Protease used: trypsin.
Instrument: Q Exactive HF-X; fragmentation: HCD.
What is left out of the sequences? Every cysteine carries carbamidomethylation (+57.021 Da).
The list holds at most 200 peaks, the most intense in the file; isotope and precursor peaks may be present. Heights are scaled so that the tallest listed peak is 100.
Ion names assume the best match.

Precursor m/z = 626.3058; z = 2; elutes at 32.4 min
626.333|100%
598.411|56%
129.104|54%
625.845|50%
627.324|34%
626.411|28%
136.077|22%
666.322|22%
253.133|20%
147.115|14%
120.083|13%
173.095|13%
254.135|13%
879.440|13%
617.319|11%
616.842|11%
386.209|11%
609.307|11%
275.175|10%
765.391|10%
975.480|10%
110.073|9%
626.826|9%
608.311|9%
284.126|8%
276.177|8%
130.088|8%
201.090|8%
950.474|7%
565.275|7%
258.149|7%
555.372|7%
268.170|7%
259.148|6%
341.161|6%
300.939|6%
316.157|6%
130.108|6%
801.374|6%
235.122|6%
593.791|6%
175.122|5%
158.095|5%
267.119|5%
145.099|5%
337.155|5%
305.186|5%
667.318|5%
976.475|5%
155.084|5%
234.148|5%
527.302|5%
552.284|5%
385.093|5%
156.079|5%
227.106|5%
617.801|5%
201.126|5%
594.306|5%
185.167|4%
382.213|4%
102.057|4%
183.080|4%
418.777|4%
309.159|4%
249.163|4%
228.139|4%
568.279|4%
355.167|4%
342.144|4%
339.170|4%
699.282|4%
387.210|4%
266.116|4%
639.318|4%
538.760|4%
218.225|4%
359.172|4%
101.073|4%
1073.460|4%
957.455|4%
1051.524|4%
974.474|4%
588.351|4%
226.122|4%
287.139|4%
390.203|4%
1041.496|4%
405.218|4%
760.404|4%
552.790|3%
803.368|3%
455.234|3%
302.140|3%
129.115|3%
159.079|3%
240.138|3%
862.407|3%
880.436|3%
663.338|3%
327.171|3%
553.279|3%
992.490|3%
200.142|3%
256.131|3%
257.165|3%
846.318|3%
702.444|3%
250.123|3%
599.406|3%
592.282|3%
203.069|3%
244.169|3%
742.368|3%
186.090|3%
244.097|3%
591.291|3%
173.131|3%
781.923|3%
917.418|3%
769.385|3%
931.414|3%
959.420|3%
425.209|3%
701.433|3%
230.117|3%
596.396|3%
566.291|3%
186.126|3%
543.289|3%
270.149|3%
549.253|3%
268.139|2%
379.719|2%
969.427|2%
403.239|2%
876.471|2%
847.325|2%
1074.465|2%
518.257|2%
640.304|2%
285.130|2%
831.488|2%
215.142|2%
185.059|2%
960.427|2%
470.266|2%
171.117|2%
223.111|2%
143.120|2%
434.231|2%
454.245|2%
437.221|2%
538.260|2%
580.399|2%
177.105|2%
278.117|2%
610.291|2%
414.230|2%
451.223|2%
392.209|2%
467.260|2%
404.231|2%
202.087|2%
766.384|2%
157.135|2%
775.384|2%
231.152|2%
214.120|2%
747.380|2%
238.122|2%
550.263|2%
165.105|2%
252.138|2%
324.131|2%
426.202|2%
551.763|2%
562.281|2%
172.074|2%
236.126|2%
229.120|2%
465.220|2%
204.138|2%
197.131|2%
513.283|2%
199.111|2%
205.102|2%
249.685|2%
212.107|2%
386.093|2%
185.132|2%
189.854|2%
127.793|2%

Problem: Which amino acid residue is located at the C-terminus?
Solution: Lysine (K).

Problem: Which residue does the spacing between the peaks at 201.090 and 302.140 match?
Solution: Spacing 101.050 -> threonine (T), residue mass 101.048.

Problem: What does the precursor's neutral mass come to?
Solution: Applying (m/z − 1.00728) × 2 yields 1250.597 Da.

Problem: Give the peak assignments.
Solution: 147.115 is y(1), 234.148 is y(2), 305.186 is y(3), 434.231 is y(4), 565.275 is y(5), 666.322 is y(6), 765.391 is y(7), 879.440 is y(8), 950.474 is y(9), 1051.524 is y(10), 201.090 is b(2), 302.140 is b(3), 129.104 is y(1)-H2O, 130.088 is y(1)-NH3, 747.380 is y(7)-H2O, 862.407 is y(8)-NH3, 183.080 is b(2)-H2O, 284.126 is b(3)-H2O, 355.167 is b(4)-H2O, 568.279 is b(6)-H2O, 102.057 is a(1), 173.095 is a(2), 287.139 is internal TAN, 386.209 is internal TANV, 130.108 is y(1)-H2O isotope, 285.130 is b(3)-H2O isotope, 387.210 is internal TANV isotope, 880.436 is y(8) isotope

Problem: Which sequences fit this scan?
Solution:
* EATANVTMEASK (0.99)
Another precursor seems to contribute: DDQDRESINYSYNQK, 3+, precursor 625.62. Ions: 275.175 is y(2), 552.284 is y(4), 639.318 is y(5), 959.420 is b(8), 1073.460 is b(9)